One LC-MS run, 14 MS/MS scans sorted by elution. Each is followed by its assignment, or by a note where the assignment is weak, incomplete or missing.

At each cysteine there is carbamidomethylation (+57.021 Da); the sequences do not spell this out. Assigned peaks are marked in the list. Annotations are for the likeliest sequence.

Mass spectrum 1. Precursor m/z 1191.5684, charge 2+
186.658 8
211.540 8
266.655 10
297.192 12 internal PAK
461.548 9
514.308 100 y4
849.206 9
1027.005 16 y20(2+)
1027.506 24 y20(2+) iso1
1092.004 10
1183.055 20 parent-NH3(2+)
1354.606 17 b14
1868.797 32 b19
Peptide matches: {"AEEPAKATGAGQQDQAEADPNKR": "uncertain"}

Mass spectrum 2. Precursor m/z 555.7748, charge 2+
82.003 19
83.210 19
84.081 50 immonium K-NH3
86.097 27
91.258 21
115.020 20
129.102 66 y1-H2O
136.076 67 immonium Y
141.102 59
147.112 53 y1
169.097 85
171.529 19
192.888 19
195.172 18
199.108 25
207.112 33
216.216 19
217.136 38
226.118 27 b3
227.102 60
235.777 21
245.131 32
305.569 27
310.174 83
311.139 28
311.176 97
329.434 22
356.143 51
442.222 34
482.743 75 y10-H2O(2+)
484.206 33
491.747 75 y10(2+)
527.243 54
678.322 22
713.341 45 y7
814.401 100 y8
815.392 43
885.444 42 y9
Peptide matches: {"GAPATSAYSASK": "probable"}
Elemental formula: C47H75N13O18
Theoretical neutral mass: 1109.5353 Da
Protein match: 3-ketoacyl-(Acyl-carrier-protein) reductase (fabG, A0ABN3ZCV7)
Location: 162-173

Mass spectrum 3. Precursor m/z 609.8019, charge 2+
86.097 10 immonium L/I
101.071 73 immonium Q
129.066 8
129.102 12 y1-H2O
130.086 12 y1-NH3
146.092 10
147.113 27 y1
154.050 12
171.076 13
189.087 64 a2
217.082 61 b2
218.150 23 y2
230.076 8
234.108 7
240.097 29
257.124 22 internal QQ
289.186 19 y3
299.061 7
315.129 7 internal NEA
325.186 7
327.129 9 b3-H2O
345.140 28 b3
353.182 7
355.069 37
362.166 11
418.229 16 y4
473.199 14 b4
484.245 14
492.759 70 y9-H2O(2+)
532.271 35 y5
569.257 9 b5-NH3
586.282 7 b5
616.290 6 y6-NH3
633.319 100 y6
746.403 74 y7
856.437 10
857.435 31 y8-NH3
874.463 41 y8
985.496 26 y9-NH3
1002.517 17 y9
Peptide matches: {"SEQQLTNEAAK": "secure"}
Elemental formula: C49H83N15O21
Theoretical neutral mass: 1217.5888 Da
Protein match: Coproheme decarboxylase (chdC, A0ABN3ZEB8)
Location: 2-12

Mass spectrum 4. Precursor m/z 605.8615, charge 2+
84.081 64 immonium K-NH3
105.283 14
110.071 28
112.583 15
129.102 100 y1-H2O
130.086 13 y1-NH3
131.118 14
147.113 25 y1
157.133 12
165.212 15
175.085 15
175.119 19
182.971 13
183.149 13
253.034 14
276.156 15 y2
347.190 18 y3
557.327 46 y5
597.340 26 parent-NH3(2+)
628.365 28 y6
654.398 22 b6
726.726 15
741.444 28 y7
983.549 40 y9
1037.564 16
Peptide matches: {"KVNQLAPIAEK": "secure"}
Elemental formula: C54H95N15O16
Theoretical neutral mass: 1209.7081 Da
Protein match: IolS (BATR1942_17900, A0ABM5M2W5)
Location: 244-254

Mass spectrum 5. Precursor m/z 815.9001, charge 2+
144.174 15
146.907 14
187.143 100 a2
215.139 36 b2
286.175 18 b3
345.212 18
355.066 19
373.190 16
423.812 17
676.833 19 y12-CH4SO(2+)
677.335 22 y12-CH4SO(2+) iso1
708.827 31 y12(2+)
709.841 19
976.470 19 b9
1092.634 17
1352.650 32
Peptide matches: {"TIAGTFTM[+15.9949]HHELEK": "uncertain"}

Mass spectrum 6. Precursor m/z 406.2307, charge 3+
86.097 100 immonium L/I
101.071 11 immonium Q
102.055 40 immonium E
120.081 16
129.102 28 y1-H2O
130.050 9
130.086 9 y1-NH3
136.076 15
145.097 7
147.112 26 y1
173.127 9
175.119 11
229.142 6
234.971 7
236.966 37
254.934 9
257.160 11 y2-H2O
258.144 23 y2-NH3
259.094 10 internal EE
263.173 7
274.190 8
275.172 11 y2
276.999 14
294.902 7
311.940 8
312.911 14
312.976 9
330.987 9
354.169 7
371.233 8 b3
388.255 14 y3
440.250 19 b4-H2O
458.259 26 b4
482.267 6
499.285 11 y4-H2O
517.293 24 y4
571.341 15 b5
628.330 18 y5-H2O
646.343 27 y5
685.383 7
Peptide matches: {"KLESIEELQK": "secure"}
Elemental formula: C53H93N13O19
Theoretical neutral mass: 1215.6711 Da
Protein match: Thiol-disulfide oxidoreductase with thioredoxin domain (BATR1942_12725, A0ABN3ZCP0)
Location: 3-12

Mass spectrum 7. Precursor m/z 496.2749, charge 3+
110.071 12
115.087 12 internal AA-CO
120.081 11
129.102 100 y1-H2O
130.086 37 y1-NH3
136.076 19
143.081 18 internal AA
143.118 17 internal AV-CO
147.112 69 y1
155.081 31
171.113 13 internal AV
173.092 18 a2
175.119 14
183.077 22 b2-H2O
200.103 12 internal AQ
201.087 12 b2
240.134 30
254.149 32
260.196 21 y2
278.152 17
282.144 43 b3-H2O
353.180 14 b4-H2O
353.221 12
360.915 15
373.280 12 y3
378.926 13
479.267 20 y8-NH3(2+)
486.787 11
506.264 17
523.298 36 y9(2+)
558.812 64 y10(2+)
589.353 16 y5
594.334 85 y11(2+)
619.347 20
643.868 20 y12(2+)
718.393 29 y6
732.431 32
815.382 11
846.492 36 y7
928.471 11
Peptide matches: {"EAVAAAQKETDIIK": "secure"}
Elemental formula: C64H111N17O23
Theoretical neutral mass: 1485.8039 Da
Protein match: Dihydroxyacetone/glyceraldehyde kinase (BATR1942_05715, A0ABM5LWF2)
Location: 143-156

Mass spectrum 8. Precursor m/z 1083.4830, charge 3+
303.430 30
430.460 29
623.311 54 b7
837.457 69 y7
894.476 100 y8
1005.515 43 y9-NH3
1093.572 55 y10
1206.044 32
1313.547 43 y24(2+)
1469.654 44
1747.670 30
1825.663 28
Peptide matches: {"SPQGGPVSEDENANGETDQDQAQGPLQTNHK": "uncertain"}

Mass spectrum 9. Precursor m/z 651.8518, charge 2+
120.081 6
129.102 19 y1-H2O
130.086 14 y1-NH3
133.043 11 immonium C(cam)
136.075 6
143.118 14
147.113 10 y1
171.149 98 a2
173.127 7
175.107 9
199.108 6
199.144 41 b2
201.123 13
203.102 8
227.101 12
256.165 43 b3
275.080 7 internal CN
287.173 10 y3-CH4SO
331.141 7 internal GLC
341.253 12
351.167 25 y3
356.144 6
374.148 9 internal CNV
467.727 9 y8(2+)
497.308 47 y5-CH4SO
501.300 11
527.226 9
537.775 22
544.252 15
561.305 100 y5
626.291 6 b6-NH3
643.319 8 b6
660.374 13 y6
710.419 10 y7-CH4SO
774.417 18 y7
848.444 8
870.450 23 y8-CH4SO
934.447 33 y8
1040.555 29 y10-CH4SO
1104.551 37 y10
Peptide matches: {"VVGLCNVPIGM[+15.9949]K": "secure"}
Elemental formula: C56H99N15O16S2
Theoretical neutral mass: 1301.6836 Da
Protein match: 6-phospho-beta-glucosidase (BATR1942_17235, A0ABM5M2X5)
Location: 168-179

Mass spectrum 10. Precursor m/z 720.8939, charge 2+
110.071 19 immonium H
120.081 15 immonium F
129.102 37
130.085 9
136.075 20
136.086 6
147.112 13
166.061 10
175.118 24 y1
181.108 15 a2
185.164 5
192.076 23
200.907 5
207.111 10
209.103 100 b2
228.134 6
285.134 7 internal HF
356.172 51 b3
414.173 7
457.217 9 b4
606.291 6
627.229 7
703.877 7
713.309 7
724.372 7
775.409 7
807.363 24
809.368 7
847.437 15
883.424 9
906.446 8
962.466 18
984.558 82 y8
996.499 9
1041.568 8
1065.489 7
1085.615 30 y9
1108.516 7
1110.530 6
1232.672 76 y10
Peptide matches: {"AHFTPLSWNVIR": "probable"}
Elemental formula: C68H101N19O16
Theoretical neutral mass: 1439.7674 Da
Protein match: non-reducing end alpha-L-arabinofuranosidase (BATR1942_12120, A0ABN3ZCB6)
Location: 484-495

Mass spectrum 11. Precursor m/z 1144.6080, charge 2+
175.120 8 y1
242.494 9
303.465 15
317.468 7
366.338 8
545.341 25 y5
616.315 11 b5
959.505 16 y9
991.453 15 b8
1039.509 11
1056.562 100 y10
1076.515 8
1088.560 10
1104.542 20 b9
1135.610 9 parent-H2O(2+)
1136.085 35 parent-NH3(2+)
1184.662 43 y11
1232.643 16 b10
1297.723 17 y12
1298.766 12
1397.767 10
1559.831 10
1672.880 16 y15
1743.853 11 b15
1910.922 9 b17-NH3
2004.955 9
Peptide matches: {"KNEMINNFIKPGLEDLAVSR": "probable"}
Elemental formula: C100H166N28O31S
Theoretical neutral mass: 2287.1995 Da
Protein match: Methionine--tRNA ligase (metG, A0ABM5M3D2)
Location: 201-220

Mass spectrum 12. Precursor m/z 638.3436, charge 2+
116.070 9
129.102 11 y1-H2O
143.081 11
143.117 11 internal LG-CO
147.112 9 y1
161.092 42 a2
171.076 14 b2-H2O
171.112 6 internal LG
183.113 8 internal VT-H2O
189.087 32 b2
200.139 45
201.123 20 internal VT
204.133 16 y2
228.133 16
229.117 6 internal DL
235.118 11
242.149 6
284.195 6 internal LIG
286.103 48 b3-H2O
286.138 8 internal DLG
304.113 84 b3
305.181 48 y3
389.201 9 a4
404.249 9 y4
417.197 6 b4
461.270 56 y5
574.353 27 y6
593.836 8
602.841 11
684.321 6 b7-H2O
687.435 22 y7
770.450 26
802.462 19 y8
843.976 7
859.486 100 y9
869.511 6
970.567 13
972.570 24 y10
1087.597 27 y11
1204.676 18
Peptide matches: {"TSDLGDLIGVTGK": "secure"}
Elemental formula: C54H94N14O21
Theoretical neutral mass: 1274.6718 Da
Protein match: Lysine--tRNA ligase (lysS, A0ABN3ZEX4)
Location: 111-123
Further peaks fit a co-eluting peptide: NIGALAGLPHTVPAITVNR, charge 3, m/z 638.70; its peaks: b2 228.13, y7 770.45, y8 869.51, y9 970.57, y11 1204.68

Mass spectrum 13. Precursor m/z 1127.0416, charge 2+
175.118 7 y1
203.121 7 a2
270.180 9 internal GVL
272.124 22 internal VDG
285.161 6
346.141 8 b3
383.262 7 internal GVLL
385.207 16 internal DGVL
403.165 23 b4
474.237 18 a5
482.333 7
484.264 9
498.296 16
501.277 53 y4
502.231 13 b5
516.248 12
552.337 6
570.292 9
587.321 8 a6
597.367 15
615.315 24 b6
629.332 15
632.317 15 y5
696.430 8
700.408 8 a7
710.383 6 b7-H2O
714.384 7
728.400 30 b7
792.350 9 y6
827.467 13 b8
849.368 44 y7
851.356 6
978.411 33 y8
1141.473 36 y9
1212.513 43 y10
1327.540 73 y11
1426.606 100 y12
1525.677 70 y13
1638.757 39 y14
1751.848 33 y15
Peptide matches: {"MVDGVLLVVDAYEGCMPQTR": "secure"}
Elemental formula: C96H157N25O31S3
Theoretical neutral mass: 2252.0639 Da
Protein match: Large ribosomal subunit assembly factor BipA (bipA, A0ABM5LW21)
Location: 93-112

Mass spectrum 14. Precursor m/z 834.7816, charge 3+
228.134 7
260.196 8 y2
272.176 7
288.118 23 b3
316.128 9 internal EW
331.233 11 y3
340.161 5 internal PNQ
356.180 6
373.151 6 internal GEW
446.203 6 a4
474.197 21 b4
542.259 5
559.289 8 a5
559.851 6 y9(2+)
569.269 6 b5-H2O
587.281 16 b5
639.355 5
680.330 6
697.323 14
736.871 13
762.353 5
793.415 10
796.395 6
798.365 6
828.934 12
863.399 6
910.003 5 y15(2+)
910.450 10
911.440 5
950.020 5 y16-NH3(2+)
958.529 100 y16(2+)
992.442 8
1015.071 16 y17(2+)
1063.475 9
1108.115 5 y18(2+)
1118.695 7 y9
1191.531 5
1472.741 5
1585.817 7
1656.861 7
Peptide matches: {"TGEWLPNQTLEDIREYLIAIK": "probable"}
Elemental formula: C114H180N28O35
Theoretical neutral mass: 2501.3166 Da
Protein match: Isocitrate dehydrogenase [NADP] (BATR1942_12350, A0ABM5M049)
Location: 71-91
Further peaks fit a co-eluting peptide: INAVEMLMPALQQAETWQESGR, charge 3, m/z 834.74; its peaks: b2 228.13, y6 762.35, y7 863.40, y8 992.44, y9 1063.48, y10 1191.53

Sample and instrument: The sample originates from Bacillus atrophaeus ATCC 9372. Recorded for this sample: strain: ATCC 9372; material: spores; extract: SDS-PAGE single band, trypsin digest. Peptides were generated by digestion with trypsin. The instrument used was Q Exactive HF.